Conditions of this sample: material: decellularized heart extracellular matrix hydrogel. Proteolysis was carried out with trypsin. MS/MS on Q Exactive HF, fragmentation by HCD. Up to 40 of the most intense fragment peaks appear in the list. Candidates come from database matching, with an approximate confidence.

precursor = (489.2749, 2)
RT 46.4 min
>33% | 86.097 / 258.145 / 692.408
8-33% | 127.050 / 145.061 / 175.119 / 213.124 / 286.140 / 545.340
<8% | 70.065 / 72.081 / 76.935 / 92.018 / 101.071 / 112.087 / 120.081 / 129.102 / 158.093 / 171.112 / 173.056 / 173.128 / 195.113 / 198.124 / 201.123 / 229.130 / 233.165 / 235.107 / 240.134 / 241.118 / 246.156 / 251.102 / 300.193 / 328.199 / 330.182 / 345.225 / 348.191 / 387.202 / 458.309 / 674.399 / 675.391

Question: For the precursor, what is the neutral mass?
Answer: The expression (m/z − 1.00728) × 2 evaluates to 976.535 Da.

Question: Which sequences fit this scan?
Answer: (cam)-DLFSLVAR 0.85

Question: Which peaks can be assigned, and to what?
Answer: a2 (258.15), y6 (692.41), imm. L/I (86.10), y5 (545.34), a1 (145.06), b2 (286.14), y1 (175.12), imm. F (120.08), y3 (345.23), y4 (458.31), y2 (246.16), int(LFS-H2O) (330.18), y2-NH3 (229.13), b1 (173.06), y6-H2O (674.40), int(LFS) (348.19), y1-NH3 (158.09), int(SL) (201.12), y3-NH3 (328.20), int(FS) (235.11), imm. V (72.08), int(SLV) (300.19), int(SL-CO) (173.13), imm. R-NH3 (112.09), int(VA) (171.11)

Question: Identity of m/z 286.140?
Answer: m/z 286.140 is labelled b2, which refers to the first 2 residues (DL), charge 1+.

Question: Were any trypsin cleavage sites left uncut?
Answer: No missed sites.